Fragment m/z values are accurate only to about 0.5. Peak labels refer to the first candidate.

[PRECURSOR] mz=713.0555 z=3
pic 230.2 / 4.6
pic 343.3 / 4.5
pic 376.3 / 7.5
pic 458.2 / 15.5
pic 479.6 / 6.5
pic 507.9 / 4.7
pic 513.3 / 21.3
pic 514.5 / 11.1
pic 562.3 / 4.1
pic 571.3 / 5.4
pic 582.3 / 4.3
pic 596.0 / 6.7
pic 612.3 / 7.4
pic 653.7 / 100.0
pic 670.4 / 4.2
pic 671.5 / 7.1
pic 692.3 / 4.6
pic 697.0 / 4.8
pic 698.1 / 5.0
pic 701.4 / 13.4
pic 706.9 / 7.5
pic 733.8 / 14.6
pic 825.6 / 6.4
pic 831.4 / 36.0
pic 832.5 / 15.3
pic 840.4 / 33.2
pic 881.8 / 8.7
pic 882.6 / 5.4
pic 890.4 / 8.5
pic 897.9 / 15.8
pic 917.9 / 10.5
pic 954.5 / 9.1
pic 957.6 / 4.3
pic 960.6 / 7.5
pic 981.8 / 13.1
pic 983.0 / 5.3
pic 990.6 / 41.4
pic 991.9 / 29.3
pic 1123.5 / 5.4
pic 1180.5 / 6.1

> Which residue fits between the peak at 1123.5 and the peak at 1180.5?
Gap of 57.0 observed, consistent with residue mass 57.0 for glycine (G).

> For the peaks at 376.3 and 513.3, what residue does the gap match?
Here the gap is 137.0, a match for histidine (H) with its residue mass of 137.1.

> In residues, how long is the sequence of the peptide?
The peptide has 14 residues.

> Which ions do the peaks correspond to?
376.3 (y1); 513.3 (y2); 612.3 (y3); 957.6 (y6); 479.6 (y6^2); 507.9 (y7^2); 697.0 (y10^2); 897.9 (y13^2); 343.3 (b1); 960.6 (b6); 1123.5 (b7); 562.3 (b7^2); 1180.5 (b8); 881.8 (b13^2)

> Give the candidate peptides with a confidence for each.
[TMT6plex]-LLC[Carbamidomethyl]ETNYGPTFVHK[TMT6plex]
Certainty: 0.99

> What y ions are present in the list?
y1, y2, y3, y6, y7, y10 and y13.

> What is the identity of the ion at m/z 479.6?
m/z 479.6: y6^2, the last 6 residues (PTFVHK), charge 2+.